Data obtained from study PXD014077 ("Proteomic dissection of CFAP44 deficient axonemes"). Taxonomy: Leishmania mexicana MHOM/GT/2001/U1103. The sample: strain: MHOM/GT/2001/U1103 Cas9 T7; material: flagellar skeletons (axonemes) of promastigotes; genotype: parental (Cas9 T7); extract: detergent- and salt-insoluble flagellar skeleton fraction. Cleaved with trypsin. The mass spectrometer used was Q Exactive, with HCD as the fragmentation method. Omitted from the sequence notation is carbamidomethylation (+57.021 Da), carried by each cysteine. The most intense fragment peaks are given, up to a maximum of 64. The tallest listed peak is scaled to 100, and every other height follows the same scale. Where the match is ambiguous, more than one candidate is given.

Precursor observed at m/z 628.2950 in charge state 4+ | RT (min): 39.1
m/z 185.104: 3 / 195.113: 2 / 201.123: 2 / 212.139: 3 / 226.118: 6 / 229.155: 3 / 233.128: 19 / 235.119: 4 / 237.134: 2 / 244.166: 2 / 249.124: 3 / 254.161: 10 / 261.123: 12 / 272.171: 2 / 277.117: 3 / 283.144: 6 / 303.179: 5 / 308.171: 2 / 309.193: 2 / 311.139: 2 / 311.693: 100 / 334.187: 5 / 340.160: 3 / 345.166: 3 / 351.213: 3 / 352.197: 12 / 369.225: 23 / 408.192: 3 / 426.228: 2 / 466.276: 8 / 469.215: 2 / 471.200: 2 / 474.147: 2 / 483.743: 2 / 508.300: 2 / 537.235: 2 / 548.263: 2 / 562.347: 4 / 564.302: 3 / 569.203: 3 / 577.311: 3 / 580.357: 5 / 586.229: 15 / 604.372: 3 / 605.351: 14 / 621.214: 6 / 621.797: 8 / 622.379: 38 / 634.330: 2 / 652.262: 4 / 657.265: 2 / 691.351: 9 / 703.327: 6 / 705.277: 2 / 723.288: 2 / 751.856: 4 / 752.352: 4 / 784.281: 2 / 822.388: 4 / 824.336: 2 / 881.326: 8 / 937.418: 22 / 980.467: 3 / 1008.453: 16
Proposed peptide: ITHPQGGMDAPYFEDNDPRPPR [99%]
Modified residues: none; Chemical formula: C109H160N32O35S; Error: +2.6 ppm; Share of listed intensity explained: 84%; Bond coverage: 15 of 21; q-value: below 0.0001; Protein match: Flagellum targeting protein kharon1 (LMXM_36_5850, E9AU20); Protein positions: 191-212; Protein's organism: Leishmania mexicana; Neutral mass: 2509.151 Da
Peak identities: 272.171 -> y2; 369.225 -> y3; 622.379 -> y5; 311.693 -> y5^2; 426.228 -> y7^2; 483.743 -> y8^2; 548.263 -> y9^2; 621.797 -> y10^2; 703.327 -> y11^2; 751.856 -> y12^2; 352.197 -> b3; 577.311 -> b5; 634.330 -> b6; 691.351 -> b7; 822.388 -> b8; 937.418 -> b9; 469.215 -> b9^2; 1008.453 -> b10; 254.161 -> y2-H2O; 351.213 -> y3-H2O; 508.300 -> y4-NH3; 605.351 -> y5-NH3; 303.179 -> y5-NH3^2; 334.187 -> b3-H2O; 980.467 -> a10; 195.113 -> PP internal; 226.118 -> PQ internal; 233.128 -> PY-CO internal; 235.119 -> HP internal; 249.124 -> FE-CO internal; 261.123 -> PY internal; 277.117 -> FE internal; 283.144 -> YF-CO internal; 311.139 -> YF internal; 340.160 -> PQGG internal; 408.192 -> PYF internal; 471.200 -> PQGGM internal; 474.147 -> EDND internal; 537.235 -> PYFE internal; 586.229 -> PQGGMD internal; 652.262 -> PYFED internal; 752.352 -> y12^2 13C